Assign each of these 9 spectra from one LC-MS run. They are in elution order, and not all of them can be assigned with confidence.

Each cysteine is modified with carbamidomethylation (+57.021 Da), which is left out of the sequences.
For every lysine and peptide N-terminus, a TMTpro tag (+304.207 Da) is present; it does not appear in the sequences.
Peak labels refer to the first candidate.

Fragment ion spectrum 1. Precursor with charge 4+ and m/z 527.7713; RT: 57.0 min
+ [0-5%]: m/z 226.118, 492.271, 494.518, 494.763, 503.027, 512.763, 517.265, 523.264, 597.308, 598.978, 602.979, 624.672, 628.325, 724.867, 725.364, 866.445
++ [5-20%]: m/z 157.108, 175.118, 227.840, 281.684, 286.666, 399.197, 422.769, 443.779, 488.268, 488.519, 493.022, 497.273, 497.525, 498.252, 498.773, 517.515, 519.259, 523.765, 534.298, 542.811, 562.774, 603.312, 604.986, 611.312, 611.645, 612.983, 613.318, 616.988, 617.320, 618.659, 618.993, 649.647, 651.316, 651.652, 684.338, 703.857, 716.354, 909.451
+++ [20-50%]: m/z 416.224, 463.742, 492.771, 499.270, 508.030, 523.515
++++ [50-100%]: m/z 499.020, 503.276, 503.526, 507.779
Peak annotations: y1 at 175.118, y4 at 416.224, y5++ at 286.666, y8++ at 463.742, b2++ at 281.684, b5++ at 443.779, b12+++ at 597.308, y1-H2O at 157.108, y4-NH3 at 399.197, y6-NH3 at 684.338, y8-NH3 at 909.451, y9-H3PO4++ at 498.252, y10-H3PO4++ at 562.774, y13-H3PO4++ at 724.867, b7-H3PO4++ at 542.811, precursor-H3PO4++++ at 503.276, precursor-H2O++++ at 523.264, precursor-NH3++++ at 523.515, precursor-H3PO4++++ M+1 at 503.526, precursor-NH3++++ M+1 at 523.765, y13-H3PO4++ M+1 at 725.364
Top hit: TRPARES[Phospho]PQERPGSR (confidence 0.99)

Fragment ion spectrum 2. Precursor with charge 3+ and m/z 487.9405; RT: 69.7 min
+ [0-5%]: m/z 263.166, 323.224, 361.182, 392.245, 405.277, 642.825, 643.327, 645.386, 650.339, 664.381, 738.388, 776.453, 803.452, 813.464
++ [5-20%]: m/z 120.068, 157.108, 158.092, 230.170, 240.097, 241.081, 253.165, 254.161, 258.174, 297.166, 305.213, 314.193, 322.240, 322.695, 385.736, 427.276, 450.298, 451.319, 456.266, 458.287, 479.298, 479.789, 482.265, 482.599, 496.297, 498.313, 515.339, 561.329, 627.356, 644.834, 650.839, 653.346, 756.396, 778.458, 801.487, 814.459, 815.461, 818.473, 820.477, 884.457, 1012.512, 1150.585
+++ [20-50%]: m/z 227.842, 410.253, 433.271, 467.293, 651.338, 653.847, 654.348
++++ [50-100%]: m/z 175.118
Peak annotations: y1 at 175.118, y4 at 515.339, y4++ at 258.174, y5++ at 322.695, b1 at 433.271, b2 at 561.329, y1-H2O at 157.108, y1-NH3 at 158.092, y2-NH3 at 314.193, y3-NH3 at 427.276, y4-NH3 at 498.313, y5-NH3 at 627.356, y6-NH3 at 756.396, y7-NH3 at 884.457, y8-NH3 at 1012.512, a1 at 405.277, precursor-NH3+++ at 482.265, tag ion at 305.213, precursor-NH3+++ M+1 at 482.599
Top hit: QQQEEALRR (confidence 0.99)

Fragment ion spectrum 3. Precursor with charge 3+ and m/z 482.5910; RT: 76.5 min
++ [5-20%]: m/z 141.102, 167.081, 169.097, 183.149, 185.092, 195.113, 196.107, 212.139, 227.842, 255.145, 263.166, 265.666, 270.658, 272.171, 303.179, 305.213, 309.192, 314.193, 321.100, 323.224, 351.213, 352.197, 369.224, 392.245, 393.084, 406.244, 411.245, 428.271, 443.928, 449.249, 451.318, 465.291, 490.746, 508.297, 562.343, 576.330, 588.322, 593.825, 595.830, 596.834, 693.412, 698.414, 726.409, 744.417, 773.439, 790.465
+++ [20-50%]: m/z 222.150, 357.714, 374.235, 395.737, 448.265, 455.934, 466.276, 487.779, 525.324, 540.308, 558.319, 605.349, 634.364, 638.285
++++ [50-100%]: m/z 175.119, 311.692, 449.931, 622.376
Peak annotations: y1 at 175.119, y3 at 428.271, y4 at 525.324, y4++ at 263.166, y5 at 622.376, y5++ at 311.692, y6 at 693.412, y7 at 790.465, y7++ at 395.737, y9++ at 487.779, y2-NH3 at 314.193, y3-NH3 at 411.245, y4-NH3 at 508.297, y5-NH3 at 605.349, y5-NH3++ at 303.179, y7-NH3 at 773.439, b3-H3PO4 at 558.319, b3-H2O at 638.285, b5-H3PO4 at 726.409, precursor-H3PO4+++ at 449.931, int(PA-CO) at 141.102, int(PS-H2O) at 167.081, int(PA) at 169.097, int(PS) at 185.092, int(PP) at 195.113, int(PPR) at 351.213, int(PPPR) at 448.265, tag ion at 305.213
Top hit: S[Phospho]PSPAPPPRR (confidence 0.90) / SPS[Phospho]PAPPPRR (confidence 0.10)

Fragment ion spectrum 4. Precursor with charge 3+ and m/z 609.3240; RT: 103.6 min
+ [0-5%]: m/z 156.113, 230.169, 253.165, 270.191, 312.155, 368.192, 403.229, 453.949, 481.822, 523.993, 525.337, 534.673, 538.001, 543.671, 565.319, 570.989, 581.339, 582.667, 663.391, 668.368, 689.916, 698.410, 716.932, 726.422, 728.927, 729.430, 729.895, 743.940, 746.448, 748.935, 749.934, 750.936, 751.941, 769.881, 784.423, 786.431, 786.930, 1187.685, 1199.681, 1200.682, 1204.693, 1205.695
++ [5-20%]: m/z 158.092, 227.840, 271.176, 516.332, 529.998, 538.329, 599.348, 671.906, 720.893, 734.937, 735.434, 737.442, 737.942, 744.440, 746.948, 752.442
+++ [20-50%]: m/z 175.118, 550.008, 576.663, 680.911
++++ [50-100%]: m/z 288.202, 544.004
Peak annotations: y1 at 175.118, y2 at 288.202, y3 at 403.229, y5 at 599.348, b7++ at 769.881, y1-NH3 at 158.092, y2-H2O at 270.191, y2-NH3 at 271.176, y5-H2O at 581.339, y6-H3PO4 at 668.368, b3-H3PO4++ at 481.822, b4-H3PO4++ at 565.319, b7-H3PO4++ at 720.893, precursor-H3PO4+++ at 576.663, int(PVD) at 312.155
Top hit: KS[Phospho]RS[Phospho]PVDLR (confidence 0.99)

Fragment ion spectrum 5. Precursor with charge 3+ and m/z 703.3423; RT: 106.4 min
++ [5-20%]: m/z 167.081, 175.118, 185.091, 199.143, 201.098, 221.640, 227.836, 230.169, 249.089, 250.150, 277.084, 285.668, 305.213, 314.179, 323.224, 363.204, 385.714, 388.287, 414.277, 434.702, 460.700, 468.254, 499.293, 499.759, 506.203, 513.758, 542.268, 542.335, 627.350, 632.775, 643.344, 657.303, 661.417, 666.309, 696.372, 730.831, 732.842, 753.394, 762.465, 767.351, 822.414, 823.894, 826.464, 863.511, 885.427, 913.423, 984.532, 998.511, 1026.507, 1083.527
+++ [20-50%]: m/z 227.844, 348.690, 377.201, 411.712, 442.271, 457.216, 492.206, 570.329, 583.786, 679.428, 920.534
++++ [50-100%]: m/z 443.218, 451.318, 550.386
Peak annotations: y1 at 451.318, y2 at 550.386, y3 at 679.428, y4 at 826.464, y6 at 984.532, b1 at 442.271, b1++ at 221.640, b2 at 499.293, b2++ at 250.150, b3 at 570.329, b3++ at 285.668, b4 at 627.350, b4++ at 314.179, b7++ at 506.203, y3-H2O at 661.417, y4-CH4SO at 762.465, y5-CH4SO at 863.511, y6-CH4SO at 920.534, b5-H3PO4 at 696.372, b5-H3PO4++ at 348.690, b6-H3PO4 at 753.394, b6-H3PO4++ at 377.201, b7-H3PO4 at 913.423, b7-H3PO4++ at 457.216, b8-H3PO4 at 1026.507, b8-H3PO4++ at 513.758, b9-H3PO4 at 1083.527, b9-H3PO4++ at 542.268, b10-H2O++ at 632.775, b11-H3PO4++ at 666.309, b12-H3PO4++ at 730.831, a1 at 414.277, a3 at 542.335, int(TM[Oxidation]) at 249.089, int(M[Oxidation]E) at 277.084, tag ion at 305.213
Top hit: HGAGS[Phospho]GCLGTM[Oxidation]EVK (confidence 0.99)

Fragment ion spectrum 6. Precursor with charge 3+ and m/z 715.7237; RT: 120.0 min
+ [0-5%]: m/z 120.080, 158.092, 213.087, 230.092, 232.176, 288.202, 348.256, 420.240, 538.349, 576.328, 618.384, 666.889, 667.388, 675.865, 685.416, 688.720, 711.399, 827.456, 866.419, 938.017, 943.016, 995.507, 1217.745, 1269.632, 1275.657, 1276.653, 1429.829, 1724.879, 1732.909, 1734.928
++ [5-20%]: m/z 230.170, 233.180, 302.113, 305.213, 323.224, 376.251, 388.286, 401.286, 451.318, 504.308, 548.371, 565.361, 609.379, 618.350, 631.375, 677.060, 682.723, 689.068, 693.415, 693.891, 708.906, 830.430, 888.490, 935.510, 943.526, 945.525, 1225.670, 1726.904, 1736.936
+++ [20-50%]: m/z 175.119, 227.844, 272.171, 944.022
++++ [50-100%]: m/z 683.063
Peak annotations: y1 at 175.119, y2 at 288.202, y3 at 401.286, y5 at 631.375, b1 at 376.251, b2 at 504.308, b3 at 618.350, b5 at 830.430, b7++ at 667.388, y1-NH3 at 158.092, y8-H3PO4 at 1217.745, y8-H3PO4++ at 609.379, y9-H3PO4++ at 666.889, y10-H3PO4 at 1429.829, b8-H3PO4++ at 708.906, a1 at 348.256, precursor-H3PO4+++ at 683.063, tag ion at 305.213
Top hit: AQNPDAKT[Phospho]TELIR (confidence 0.98)

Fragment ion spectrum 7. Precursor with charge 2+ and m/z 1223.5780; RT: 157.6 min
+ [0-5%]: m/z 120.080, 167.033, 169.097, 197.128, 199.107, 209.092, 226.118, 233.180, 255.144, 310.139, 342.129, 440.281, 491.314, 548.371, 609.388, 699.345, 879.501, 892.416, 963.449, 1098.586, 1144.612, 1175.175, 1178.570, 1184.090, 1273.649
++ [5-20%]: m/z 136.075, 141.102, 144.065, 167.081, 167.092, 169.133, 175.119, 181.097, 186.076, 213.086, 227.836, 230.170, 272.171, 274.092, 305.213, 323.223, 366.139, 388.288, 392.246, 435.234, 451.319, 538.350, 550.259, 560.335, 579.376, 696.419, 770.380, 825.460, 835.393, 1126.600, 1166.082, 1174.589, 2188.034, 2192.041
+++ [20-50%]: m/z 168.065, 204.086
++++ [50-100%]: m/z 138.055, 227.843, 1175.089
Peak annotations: y1 at 451.319, y2 at 538.350, y3 at 609.388, y4 at 696.419, y5 at 825.460, b1 at 392.246, b2 at 491.314, b3-H3PO4 at 560.335, b5-H3PO4 at 835.393, b6-H3PO4 at 892.416, b7-H3PO4 at 963.449, precursor-H3PO4++ at 1174.589, tag ion at 305.213
Top hit: SVS[Phospho]CDGALSSCIESASK (confidence 0.90)

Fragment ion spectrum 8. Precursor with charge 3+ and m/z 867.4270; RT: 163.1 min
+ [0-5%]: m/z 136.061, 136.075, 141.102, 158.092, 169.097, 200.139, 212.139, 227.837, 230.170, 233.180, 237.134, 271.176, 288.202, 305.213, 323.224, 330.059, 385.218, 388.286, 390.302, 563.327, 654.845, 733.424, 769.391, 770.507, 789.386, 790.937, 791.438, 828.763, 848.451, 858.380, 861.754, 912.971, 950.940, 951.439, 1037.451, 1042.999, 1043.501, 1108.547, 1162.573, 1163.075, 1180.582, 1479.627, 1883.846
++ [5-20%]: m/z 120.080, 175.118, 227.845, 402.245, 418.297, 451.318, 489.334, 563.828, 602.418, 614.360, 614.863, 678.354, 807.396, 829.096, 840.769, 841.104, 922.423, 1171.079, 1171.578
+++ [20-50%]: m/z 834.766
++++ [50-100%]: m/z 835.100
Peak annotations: y1 at 175.118, y2 at 288.202, y3 at 402.245, y5 at 678.354, y6 at 807.396, y7 at 922.423, y8 at 1037.451, b1 at 418.297, b2 at 489.334, b3 at 602.418, b5 at 770.507, y1-NH3 at 158.092, y2-NH3 at 271.176, y3-NH3 at 385.218, y6-H2O at 789.386, y14-H3PO4 at 1479.627, y18-H3PO4++ at 950.940, y20-H3PO4++ at 1042.999, b13-H3PO4++ at 733.424, b14-H3PO4++ at 790.937, b15-H3PO4++ at 848.451, b16-H3PO4++ at 912.971, a1 at 390.302, precursor-H3PO4+++ at 834.766, precursor-NH3+++ at 861.754, F immonium at 120.080, tag ion at 305.213, b14-H3PO4++ M+1 at 791.438, precursor-H3PO4+++ M+1 at 835.100, y18-H3PO4++ M+1 at 951.439, y20-H3PO4++ M+1 at 1043.501
Top hit: IALPAPRGSGTAS[Phospho]DDEFENLR (confidence 0.65) / IALPAPRGSGT[Phospho]ASDDEFENLR (confidence 0.20) / IALPAPRGS[Phospho]GTASDDEFENLR (confidence 0.15)

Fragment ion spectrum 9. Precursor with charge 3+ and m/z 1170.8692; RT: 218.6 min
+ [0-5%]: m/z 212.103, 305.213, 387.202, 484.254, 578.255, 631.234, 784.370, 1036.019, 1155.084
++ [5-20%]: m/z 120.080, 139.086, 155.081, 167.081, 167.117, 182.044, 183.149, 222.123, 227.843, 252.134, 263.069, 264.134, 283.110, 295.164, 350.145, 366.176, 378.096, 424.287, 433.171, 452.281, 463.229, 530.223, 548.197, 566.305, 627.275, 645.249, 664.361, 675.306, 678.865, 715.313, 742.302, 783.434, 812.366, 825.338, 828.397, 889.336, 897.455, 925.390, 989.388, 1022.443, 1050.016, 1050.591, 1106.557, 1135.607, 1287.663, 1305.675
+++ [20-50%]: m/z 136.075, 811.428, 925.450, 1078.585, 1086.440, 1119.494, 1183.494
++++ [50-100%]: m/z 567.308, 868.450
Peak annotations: y2 at 295.164, y8 at 989.388, y9 at 1086.440, y10 at 1183.494, b1 at 452.281, b2 at 567.308, b3 at 664.361, b4 at 811.428, b5 at 868.450, b7 at 1078.585, b8 at 1135.607, y8-CH4SO at 925.390, y9-CH4SO at 1022.443, y10-CH4SO at 1119.494, b10-H3PO4 at 1305.675, a1 at 424.287, a4 at 783.434, a7 at 1050.591, int(GP) at 155.081, int(PN) at 212.103, int(PPG) at 252.134, int(DM[Oxidation]) at 263.069, int(PDH) at 350.145, int(DHL) at 366.176, int(DDM[Oxidation]) at 378.096, int(PGYD) at 433.171, int(PDHL) at 463.229, int(PPGYD) at 530.223, int(PGYDD) at 548.197, int(PGPNPD) at 578.255, int(PPPGYD) at 627.275, int(PPGYDD) at 645.249, F immonium at 120.080, Y immonium at 136.075, tag ion at 305.213
Top hit: FDPFGPIGTS[Phospho]PPGPNPDHLPPPGYDDM[Oxidation]YL (confidence 0.80) / FDPFGPIGT[Phospho]SPPGPNPDHLPPPGYDDM[Oxidation]YL (confidence 0.10)

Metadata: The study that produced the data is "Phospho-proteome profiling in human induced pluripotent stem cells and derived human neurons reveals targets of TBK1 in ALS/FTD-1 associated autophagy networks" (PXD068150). This sample is of Homo sapiens origin. Protease used: trypsin. The technique used to fragment the peptides was HCD.